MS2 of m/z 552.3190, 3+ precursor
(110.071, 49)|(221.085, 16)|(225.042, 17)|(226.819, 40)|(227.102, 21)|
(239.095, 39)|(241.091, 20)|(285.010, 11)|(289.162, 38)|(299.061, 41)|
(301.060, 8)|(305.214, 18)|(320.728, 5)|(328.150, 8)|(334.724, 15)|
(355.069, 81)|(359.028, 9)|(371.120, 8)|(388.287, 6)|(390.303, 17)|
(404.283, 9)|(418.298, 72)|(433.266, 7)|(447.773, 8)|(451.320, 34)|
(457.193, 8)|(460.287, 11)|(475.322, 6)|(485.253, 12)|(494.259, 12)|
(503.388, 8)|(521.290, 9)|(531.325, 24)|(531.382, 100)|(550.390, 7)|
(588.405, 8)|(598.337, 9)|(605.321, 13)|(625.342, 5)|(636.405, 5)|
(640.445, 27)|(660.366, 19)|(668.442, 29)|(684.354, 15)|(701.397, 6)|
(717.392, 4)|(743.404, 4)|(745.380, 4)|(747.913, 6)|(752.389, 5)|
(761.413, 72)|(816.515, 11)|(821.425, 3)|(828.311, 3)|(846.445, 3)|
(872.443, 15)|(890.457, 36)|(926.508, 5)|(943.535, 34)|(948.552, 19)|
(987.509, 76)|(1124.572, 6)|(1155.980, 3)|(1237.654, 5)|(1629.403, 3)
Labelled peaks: 460.287 y4, 531.325 y5, 660.366 y6, 761.413 y7, 890.457 y8, 987.509 y9, 494.259 y9^2+, 1124.572 y10, 1237.654 y11, 418.298 b1, 531.382 b2, 668.442 b3, 334.724 b3^2+, 447.773 b5^2+, 598.337 b8^2+, 743.404 y7-18, 872.443 y8-18, 485.253 y9-18^2+, 390.303 a1, 503.388 a2, 640.445 a3, 227.102 internal PE, 328.150 internal PET, 457.193 internal PETE, 110.071 imm H, 305.214 intact tag
Suggested sequence: [+304.2071]-LLHPETEAALTR
ID confidence: 99%
PTMs: a TMTpro tag on the N-terminus | Intensity explained: 55% | Bond coverage: 8 of 11 | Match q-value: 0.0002 | Measured neutral mass: 1653.935 Da

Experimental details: Cleaved with trypsin. Instrument used: Orbitrap Fusion Lumos.